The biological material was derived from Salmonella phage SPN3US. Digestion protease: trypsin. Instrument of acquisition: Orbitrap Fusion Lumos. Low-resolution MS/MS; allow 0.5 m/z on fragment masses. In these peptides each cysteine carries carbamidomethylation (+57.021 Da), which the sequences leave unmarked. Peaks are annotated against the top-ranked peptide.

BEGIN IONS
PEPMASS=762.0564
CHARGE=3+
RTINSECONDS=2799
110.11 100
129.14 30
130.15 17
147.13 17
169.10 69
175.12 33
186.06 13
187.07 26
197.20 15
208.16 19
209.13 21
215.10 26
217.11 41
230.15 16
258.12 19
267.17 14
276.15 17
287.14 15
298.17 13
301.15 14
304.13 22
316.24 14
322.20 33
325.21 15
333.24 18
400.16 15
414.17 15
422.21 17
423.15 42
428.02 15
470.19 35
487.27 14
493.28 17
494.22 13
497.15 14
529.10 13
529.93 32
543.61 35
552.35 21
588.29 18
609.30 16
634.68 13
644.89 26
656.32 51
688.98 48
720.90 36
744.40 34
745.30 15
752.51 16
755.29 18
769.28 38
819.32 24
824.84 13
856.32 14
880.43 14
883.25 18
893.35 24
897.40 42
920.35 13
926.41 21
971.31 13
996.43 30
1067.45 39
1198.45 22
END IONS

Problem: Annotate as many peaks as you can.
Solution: 175.12 is y1; 333.24 is y3; 470.19 is y4; 656.32 is y5; 769.28 is y6; 897.40 is y7; 996.43 is y8; 1067.45 is y9; 1198.45 is y10; 824.84 is y15 2+; 893.35 is y16 2+; 971.31 is y18 2+; 215.10 is b2; 400.16 is b4; 609.30 is b12 2+; 644.89 is b13 2+; 880.43 is y7-NH3; 325.21 is b3-H2O; 187.07 is a2; 543.61 is b11 2+ or b16 3+; 110.11 is imm. H

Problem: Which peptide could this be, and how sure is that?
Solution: ITQGVHAQGGHMAVQLWHTGR
Probability: 99%
Other contenders: nothing close

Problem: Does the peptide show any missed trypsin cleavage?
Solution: Missed sites: 0.

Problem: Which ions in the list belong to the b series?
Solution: b2, b4, b12 and b13.

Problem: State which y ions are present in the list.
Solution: y1, y3, y4, y5, y6, y7, y8, y9, y10, y15, y16 and y18.

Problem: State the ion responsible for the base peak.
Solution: Peak m/z 110.11 -> imm. H: the immonium ion of histidine.